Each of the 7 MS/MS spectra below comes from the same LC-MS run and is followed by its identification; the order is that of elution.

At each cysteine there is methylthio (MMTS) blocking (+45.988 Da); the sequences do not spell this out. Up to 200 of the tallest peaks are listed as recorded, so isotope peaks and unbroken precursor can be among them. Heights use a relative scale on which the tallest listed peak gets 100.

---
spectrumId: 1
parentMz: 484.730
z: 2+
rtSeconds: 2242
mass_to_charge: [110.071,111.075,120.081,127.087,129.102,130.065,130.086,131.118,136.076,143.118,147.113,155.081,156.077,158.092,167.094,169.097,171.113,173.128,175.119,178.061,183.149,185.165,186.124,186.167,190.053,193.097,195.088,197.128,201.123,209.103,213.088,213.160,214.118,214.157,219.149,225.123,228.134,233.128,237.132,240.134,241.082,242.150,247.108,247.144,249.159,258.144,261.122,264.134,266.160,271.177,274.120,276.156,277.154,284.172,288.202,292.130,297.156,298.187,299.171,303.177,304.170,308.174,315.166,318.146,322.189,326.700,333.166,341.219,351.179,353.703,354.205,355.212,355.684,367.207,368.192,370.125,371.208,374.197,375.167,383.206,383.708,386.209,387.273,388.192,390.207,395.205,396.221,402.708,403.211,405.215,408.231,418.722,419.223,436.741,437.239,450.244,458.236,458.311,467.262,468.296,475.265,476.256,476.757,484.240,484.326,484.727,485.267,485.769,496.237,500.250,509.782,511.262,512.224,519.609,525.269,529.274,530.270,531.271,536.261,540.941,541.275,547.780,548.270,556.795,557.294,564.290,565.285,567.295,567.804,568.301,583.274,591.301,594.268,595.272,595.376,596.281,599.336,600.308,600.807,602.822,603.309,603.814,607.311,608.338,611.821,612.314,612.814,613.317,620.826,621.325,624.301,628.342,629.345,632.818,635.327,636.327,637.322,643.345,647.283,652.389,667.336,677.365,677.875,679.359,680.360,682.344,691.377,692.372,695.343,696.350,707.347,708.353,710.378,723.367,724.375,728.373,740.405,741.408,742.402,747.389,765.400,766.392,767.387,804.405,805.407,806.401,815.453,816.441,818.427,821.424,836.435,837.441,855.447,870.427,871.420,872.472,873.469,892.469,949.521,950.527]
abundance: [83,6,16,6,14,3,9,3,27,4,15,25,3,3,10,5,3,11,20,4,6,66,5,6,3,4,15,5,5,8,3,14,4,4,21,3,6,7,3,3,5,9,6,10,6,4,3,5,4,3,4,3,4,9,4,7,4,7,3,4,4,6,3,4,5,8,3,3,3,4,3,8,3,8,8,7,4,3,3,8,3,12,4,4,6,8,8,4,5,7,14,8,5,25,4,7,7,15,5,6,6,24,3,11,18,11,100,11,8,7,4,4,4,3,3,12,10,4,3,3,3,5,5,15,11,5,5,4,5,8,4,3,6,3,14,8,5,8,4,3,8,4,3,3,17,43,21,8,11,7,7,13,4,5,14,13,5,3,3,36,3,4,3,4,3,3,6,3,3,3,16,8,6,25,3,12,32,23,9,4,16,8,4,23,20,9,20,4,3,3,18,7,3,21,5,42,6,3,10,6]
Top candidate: [Gln->pyro-Glu]-QEEMLAHK
Chance of being right: 90%
Also possible: n/a
Modified residues: cyclisation to pyroglutamate on the N-terminus; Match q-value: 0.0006; Measured neutral mass: 967.445 Da; Stretches of unproven order: Q1-E2
Annotated peaks:
Imm-H: 110.071
y_1: 147.113
y_1-H2O: 129.102
y_6: 728.373
precursor++: 484.727
y_2: 284.172
y_1-NH3: 130.086
y_3: 355.212
b_3: 370.125
y_4: 468.296
Imm-H iso1: 111.075
y_5: 599.336
b_2: 241.082
y_2-H2O: 266.160
a_2: 213.088
y_6-H2O++: 355.684
Probably mixed in: VIQYLAHVASSHK (3+), giving b_2 213.160, b_3 341.219, y_4 458.236, y_5 529.274, y_6 628.342, y_7 765.400, y_8 836.435, y_9 949.521

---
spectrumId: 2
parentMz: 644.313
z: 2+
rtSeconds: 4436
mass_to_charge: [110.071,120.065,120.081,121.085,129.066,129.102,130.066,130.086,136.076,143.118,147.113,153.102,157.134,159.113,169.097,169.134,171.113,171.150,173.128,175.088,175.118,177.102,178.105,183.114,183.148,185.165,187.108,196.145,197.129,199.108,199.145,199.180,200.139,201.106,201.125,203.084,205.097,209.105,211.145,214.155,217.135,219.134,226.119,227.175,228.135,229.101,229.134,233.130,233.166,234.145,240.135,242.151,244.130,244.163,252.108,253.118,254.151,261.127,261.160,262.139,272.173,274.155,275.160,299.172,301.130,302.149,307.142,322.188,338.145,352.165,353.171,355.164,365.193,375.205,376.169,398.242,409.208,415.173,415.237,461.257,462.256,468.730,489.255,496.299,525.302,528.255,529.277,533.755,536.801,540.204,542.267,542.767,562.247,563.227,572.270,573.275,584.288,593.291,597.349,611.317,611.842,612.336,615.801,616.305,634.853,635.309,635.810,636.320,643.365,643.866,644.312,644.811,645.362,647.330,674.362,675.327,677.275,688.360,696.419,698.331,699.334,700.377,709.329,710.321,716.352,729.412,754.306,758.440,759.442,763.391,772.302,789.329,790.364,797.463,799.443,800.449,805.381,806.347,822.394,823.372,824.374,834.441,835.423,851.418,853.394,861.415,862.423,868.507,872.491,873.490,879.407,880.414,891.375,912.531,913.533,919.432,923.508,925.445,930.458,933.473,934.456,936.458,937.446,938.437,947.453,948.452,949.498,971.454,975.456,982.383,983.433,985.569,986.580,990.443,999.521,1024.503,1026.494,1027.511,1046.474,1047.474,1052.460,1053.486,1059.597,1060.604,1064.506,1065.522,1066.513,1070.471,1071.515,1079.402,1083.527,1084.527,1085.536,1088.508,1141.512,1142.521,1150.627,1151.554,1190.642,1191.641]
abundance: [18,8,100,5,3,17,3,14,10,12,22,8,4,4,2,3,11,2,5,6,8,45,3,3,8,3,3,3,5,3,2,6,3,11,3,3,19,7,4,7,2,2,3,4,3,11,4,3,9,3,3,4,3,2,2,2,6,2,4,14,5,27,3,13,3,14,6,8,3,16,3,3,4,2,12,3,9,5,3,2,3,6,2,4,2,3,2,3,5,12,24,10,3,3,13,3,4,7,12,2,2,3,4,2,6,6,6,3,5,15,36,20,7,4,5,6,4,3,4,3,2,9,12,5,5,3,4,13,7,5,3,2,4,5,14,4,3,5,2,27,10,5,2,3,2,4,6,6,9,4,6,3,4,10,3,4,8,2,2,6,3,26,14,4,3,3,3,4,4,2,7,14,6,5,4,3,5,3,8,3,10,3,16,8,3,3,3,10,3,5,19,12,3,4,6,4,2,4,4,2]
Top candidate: GFFLNHYFDK
Chance of being right: 99%
Also possible: n/a
Modified residues: none; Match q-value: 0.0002; Measured neutral mass: 1286.611 Da; Stretches of unproven order: none
Annotated peaks:
Imm-F: 120.081
a_2: 177.102
precursor++: 644.312
y_6: 823.372
y_7: 936.458
y_8++: 542.267
y_1: 147.113
precursor++ iso1: 644.811
b_2: 205.097
y_8: 1083.527
Imm-H: 110.071
y_1-H2O: 129.102
b_3: 352.165
y_2: 262.139
y_1-NH3: 130.086
y_4: 572.270
y_5: 709.329
y_8 iso1: 1084.527
y_6 iso1: 824.374
y_8++ iso1: 542.767
Imm-Y: 136.076
int(FL-CO): 233.166
y_3: 409.208
precursor-H2O++: 635.309
b_9: 1141.512
b_7: 879.407
y_7++: 468.730
precursor-H2O++ iso1: 635.810
b_6: 716.352
y_6-NH3: 806.347
Imm-F iso1: 121.085
int(NHY): 415.173
int(FL): 261.160
y_9++: 615.801
y_7-NH3: 919.432
int(LNH): 365.193
b_9 iso1: 1142.521
b_3 iso1: 353.171
y_8-NH3++: 533.755
int(HYFD): 563.227
y_2-H2O: 244.130
y_8 iso2: 1085.536
int(HY): 301.130
y_4 iso1: 573.275
int(LN): 228.135
int(LN-CO): 200.139
y_8-H2O: 1065.522
int(LNHY): 528.255
a_6: 688.360
b_7 iso1: 880.414
a_2 iso1: 178.105
a_7: 851.418
int(NH): 252.108
y_9++ iso1: 616.305
int(FLN): 375.205

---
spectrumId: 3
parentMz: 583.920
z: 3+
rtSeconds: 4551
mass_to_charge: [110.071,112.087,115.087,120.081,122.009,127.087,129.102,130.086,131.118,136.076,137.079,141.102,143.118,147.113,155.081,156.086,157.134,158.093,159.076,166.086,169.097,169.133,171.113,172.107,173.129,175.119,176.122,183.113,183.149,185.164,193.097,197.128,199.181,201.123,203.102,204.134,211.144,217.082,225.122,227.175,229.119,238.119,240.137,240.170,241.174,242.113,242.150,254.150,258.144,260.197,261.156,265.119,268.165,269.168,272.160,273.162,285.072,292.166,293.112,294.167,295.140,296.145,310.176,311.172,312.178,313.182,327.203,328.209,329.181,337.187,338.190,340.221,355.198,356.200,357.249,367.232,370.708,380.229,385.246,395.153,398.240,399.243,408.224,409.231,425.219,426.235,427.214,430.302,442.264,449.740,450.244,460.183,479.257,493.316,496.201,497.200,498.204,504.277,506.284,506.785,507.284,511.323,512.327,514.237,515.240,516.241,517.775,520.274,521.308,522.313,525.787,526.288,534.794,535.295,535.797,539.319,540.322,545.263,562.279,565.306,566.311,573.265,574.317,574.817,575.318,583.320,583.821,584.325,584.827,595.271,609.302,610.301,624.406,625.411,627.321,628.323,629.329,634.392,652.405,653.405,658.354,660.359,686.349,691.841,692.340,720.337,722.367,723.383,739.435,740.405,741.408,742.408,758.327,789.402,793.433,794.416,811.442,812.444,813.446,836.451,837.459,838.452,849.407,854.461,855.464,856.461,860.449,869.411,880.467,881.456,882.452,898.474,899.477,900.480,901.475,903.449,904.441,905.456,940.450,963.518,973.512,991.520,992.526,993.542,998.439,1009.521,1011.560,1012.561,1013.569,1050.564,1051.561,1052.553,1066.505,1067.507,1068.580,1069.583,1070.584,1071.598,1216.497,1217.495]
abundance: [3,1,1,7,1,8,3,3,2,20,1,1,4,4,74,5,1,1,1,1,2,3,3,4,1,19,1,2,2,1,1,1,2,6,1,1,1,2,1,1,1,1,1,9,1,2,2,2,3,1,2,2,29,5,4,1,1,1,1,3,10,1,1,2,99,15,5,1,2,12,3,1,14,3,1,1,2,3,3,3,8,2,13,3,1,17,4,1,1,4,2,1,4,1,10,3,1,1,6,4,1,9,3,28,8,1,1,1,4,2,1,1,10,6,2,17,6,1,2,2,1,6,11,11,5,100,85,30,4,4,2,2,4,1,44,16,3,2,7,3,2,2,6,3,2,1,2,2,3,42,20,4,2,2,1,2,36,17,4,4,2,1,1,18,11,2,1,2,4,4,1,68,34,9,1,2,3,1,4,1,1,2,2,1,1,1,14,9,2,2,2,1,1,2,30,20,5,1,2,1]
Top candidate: IQEYCYDNIHFMK
Chance of being right: 90%
Also possible: n/a
Modified residues: only the fixed ones; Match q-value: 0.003; Measured neutral mass: 1748.738 Da; Stretches of unproven order: I1-Q2, E3-Y4, N8-I9, F11-M12
Annotated peaks:
Imm-Y: 136.076
Imm-F: 120.081
y_1: 147.113
y_1-H2O: 129.102
y_1-NH3: 130.086
Imm-H: 110.071
y_7: 904.441
b_2: 242.150
y_4: 562.279
y_6: 789.402
y_8: 1067.507
y_9: 1216.497
Imm-Y iso1: 137.079
y_9 iso1: 1217.495
b_2-NH3: 225.122
y_3: 425.219

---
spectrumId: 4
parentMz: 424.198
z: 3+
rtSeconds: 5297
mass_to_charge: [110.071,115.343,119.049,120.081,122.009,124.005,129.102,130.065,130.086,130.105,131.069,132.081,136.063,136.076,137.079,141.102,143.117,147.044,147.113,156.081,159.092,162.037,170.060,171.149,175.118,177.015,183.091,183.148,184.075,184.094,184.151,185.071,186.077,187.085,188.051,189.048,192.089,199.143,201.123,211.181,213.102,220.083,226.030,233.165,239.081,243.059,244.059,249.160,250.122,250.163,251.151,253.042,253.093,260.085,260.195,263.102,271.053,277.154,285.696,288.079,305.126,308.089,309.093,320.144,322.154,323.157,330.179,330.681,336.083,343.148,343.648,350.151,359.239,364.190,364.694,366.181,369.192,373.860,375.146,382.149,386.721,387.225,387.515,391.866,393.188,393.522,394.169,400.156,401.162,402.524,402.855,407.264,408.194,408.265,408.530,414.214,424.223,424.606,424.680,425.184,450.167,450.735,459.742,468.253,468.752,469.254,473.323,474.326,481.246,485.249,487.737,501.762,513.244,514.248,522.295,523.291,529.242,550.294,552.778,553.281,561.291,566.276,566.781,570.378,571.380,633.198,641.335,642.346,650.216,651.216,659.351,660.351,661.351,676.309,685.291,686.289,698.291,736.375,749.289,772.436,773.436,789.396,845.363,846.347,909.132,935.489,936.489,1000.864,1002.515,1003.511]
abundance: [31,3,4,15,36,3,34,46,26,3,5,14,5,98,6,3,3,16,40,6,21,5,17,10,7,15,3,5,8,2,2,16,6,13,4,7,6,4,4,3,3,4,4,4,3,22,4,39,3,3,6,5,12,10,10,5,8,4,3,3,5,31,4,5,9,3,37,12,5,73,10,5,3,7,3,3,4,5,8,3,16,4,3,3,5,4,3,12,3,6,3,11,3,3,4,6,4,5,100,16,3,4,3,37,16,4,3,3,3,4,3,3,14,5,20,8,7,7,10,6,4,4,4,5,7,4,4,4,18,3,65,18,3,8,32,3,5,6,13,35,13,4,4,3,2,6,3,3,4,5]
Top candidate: CWYIHDFLK
Chance of being right: 99%
Also possible: n/a
Modified residues: only the fixed ones; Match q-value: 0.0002; Measured neutral mass: 1269.572 Da; Stretches of unproven order: none
Annotated peaks:
Imm-Y: 136.076
y_5: 659.351
y_1: 147.113
int(YI-CO): 249.160
y_7++: 468.253
y_5++: 330.179
a_1: 122.009
y_6: 772.436
y_1-H2O: 129.102
Imm-H: 110.071
a_2: 308.089
y_1-NH3: 130.086
Imm-W: 159.092
y_4: 522.295
y_5 iso1: 660.351
y_6++: 386.721
y_7++ iso1: 468.752
Imm-F: 120.081
int(IHDF): 513.244
y_6 iso1: 773.436
b_5: 749.289
y_5++ iso1: 330.681
int(HD): 253.093
y_3: 407.264
y_8-NH3++: 552.778
y_2: 260.195
int(WY-CO): 322.154
b_5++: 375.146
int(YIHD): 529.242
y_8-NH3++ iso1: 553.281
int(YIH): 414.214
y_7: 935.489
int(IH): 251.151
Imm-Y iso1: 137.079
int(WY): 350.151
int(DF): 263.102
b_2: 336.083
int(IHDF) iso1: 514.248
y_5-H2O: 641.335
y_7++ iso2: 469.254
a_2 iso1: 309.093
int(YI): 277.154
y_6++ iso1: 387.225
y_8++: 561.291
y_5 iso2: 661.351
y_7 iso1: 936.489
y_7-NH3++: 459.742
y_1-H2O iso1: 130.105
int(YI-CO) iso1: 250.163
y_3 iso1: 408.265
int(WY-CO) iso1: 323.157

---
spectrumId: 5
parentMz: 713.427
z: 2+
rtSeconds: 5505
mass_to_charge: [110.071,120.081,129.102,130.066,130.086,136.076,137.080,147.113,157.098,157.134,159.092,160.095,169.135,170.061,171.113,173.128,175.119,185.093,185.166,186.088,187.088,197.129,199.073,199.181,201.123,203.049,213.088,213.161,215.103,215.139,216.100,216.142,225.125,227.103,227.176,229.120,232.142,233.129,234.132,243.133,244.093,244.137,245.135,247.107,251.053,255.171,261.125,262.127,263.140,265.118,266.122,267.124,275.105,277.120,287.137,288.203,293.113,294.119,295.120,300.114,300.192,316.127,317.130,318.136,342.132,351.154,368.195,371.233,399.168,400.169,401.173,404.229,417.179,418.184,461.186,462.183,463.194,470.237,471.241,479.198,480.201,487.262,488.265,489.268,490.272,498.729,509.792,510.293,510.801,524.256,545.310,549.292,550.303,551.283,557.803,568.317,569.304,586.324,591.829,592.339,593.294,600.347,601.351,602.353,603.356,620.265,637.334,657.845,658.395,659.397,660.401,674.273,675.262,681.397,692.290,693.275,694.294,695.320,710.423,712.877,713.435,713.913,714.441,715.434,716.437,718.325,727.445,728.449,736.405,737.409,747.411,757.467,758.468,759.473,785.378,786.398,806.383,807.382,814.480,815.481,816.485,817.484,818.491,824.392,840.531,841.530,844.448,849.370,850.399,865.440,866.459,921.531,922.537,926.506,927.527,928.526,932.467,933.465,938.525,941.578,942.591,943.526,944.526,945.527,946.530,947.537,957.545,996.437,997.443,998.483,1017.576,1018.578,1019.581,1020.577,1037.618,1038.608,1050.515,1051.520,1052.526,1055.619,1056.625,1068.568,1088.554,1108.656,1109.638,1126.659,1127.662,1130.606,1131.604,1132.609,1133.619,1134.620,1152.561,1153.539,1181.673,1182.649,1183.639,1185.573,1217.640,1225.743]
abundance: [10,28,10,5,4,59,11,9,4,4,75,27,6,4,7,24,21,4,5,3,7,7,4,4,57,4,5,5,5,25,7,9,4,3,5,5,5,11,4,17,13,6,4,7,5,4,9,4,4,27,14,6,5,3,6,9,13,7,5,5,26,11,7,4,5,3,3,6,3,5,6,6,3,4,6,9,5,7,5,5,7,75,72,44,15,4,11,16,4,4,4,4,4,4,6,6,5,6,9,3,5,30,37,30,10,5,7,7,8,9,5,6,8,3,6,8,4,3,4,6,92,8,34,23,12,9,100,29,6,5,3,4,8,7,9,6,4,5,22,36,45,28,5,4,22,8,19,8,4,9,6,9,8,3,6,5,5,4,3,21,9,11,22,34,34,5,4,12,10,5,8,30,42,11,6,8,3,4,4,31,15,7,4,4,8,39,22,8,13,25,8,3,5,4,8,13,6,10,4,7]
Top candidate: SLVANTLPLLQTR
Chance of being right: 99%
Also possible: n/a
Modified residues: none; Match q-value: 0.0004; Measured neutral mass: 1424.839 Da; Stretches of unproven order: S1-L2, P8-L10, Q11-T12
Annotated peaks:
y_6: 727.445
b_2: 201.123
y_10: 1126.659
y_9: 1055.619
y_6 iso1: 728.449
b_3: 300.192
a_2: 173.128
y_10 iso1: 1127.662
y_7: 840.531
y_8: 941.578
y_1: 175.119
y_9 iso1: 1056.625
y_9-NH3: 1038.608
y_10-NH3: 1109.638
y_7 iso1: 841.530
y_11: 1225.743
b_4: 371.233
b_6-H2O: 568.317
b_6: 586.324
y_9-H2O: 1037.618
y_3: 404.229
int(ANT): 287.137
y_6-NH3: 710.423
y_10-H2O: 1108.656
b_7-H2O: 681.397

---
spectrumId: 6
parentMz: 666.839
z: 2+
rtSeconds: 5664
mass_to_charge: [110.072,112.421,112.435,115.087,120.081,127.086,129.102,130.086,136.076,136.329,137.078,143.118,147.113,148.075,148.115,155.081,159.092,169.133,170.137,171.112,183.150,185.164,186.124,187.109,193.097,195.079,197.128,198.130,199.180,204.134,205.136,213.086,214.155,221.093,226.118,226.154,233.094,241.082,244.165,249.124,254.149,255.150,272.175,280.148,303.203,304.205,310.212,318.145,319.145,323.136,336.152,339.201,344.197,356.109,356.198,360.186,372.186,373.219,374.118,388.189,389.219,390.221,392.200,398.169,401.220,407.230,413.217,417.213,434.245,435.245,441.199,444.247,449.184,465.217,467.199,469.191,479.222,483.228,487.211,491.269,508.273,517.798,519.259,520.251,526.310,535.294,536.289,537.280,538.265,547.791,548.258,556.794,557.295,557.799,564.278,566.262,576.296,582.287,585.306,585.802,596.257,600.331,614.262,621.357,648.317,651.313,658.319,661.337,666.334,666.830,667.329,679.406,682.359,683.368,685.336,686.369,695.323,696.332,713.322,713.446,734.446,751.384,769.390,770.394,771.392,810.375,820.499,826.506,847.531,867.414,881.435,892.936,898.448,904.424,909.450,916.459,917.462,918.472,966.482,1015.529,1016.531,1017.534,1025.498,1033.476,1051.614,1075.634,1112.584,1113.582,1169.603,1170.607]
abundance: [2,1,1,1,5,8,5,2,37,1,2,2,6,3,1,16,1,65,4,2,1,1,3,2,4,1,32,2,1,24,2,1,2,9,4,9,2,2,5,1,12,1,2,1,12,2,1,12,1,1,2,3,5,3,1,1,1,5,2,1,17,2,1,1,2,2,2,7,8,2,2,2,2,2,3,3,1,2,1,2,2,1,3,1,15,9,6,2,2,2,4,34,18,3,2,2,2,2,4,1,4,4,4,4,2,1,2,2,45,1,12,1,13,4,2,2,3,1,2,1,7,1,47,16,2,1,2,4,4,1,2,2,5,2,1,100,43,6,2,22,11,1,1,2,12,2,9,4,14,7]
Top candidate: YGPVFSFTMVGK
Chance of being right: 99%
Also possible: n/a
Modified residues: none; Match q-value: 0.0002; Measured neutral mass: 1331.663 Da; Stretches of unproven order: none
Annotated peaks:
y_8: 916.459
int(PV-CO): 169.133
y_7: 769.390
y_8 iso1: 917.462
Imm-Y: 136.076
y_10++: 556.794
int(PV): 197.128
y_2: 204.134
y_9: 1015.529
y_10++ iso1: 557.295
a_4: 389.219
int(GP): 155.081
y_7 iso1: 770.394
y_11: 1169.603
y_6: 682.359
int(GPV): 254.149
y_3: 303.203
b_3: 318.145
y_9 iso1: 1016.531
y_10: 1112.584
y_5: 535.294
b_2: 221.093
y_4: 434.245
int(GP-CO): 127.086
y_11 iso1: 1170.607
b_4: 417.213
y_1: 147.113
a_5: 536.289
y_8 iso2: 918.472
y_1-H2O: 129.102
int(PVF): 344.197
y_8-H2O: 898.448
Imm-F: 120.081
a_2: 193.097
y_10 iso1: 1113.582
y_11++: 585.306
int(PV-CO) iso1: 170.137
y_6 iso1: 683.368
y_10++ iso2: 557.799
int(SFTM): 467.199
y_2-H2O: 186.124
int(GPVF): 401.220
int(PV) iso1: 198.130
a_4 iso1: 390.221
precursor-NH3++: 658.319
Imm-Y iso1: 137.078
b_5: 564.278
y_7 iso2: 771.392
y_9++: 508.273
y_10-H2O++: 547.791
y_1-NH3: 130.086
y_11-H2O++: 576.296
y_2 iso1: 205.136
y_4 iso1: 435.245
y_3 iso1: 304.205
y_2-NH3: 187.109
int(TM): 233.094
y_7-H2O: 751.384
y_11++ iso1: 585.802
b_6: 651.313
y_9 iso2: 1017.534
int(GPV) iso1: 255.150
int(FT): 249.124
b_3 iso1: 319.145
y_1 iso1: 148.115
Probably mixed in: EEDLILLTYPK (2+), giving y_2 244.165, b_3 374.118, y_3 407.230, y_5 621.357, y_6 734.446, y_7 847.531, y_9 1075.634

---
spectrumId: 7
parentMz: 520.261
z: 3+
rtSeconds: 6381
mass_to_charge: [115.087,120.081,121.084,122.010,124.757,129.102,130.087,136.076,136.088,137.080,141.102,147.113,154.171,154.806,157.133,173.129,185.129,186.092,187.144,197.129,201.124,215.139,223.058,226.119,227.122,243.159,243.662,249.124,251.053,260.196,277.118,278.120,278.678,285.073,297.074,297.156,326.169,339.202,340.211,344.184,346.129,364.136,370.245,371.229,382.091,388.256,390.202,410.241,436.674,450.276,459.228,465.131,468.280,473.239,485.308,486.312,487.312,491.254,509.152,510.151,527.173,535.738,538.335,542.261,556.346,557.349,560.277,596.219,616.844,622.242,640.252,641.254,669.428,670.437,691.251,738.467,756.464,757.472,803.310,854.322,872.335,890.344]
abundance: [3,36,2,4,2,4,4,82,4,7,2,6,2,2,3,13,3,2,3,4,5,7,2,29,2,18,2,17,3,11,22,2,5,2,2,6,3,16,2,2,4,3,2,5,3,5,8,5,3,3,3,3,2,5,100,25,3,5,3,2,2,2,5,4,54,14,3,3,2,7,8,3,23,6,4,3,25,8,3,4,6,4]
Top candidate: FELTCYSLAPQIK
Chance of being right: 99%
Also possible: n/a
Modified residues: only the fixed ones; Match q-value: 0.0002; Measured neutral mass: 1557.761 Da; Stretches of unproven order: F1-E2
Annotated peaks:
y_4: 485.308
Imm-Y: 136.076
y_5: 556.346
Imm-F: 120.081
int(PQ): 226.119
y_7: 756.464
y_4 iso1: 486.312
y_6: 669.428
b_2: 277.118
y_4++: 243.159
a_2: 249.124
int(PQI): 339.202
y_5 iso1: 557.349
int(SL-CO): 173.129
y_2: 260.196
b_3: 390.202
y_7 iso1: 757.472
b_5: 640.252
int(LT): 215.139
Imm-Y iso1: 137.080
b_5-H2O: 622.242
b_7-H2O: 872.335
int(APQ): 297.156
y_6 iso1: 670.437
y_1: 147.113
y_3-NH3: 371.229
b_4: 491.254
int(LAPQ): 410.241
y_5++: 278.678
b_4-H2O: 473.239
int(SL): 201.124
y_3: 388.256
b_7: 890.344
y_1-H2O: 129.102
int(LT-H2O): 197.129
y_1-NH3: 130.087
int(LT-CO): 187.144
int(LA): 185.129
b_6: 803.310
int(ELT-H2O): 326.169
int(TC): 251.053
int(LA-CO): 157.133
y_4 iso2: 487.312
int(LTC): 364.136
b_5 iso1: 641.254
int(PQ) iso1: 227.122
int(ELT): 344.184
y_3-H2O: 370.245
Imm-F iso1: 121.084
y_4++ iso1: 243.662
b_2 iso1: 278.120
y_4-NH3: 468.280
int(TC-CO): 223.058

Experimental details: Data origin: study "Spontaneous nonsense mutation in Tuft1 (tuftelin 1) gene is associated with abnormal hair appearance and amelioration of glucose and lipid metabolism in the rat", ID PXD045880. The sample was taken from Rattus norvegicus. Conditions of this sample: strain: BXH6 recombinant inbred; material: liver; genotype: wild type. The proteins underwent trypsin digestion. Fragment spectra were generated by HCD and measured on Orbitrap Exploris 480.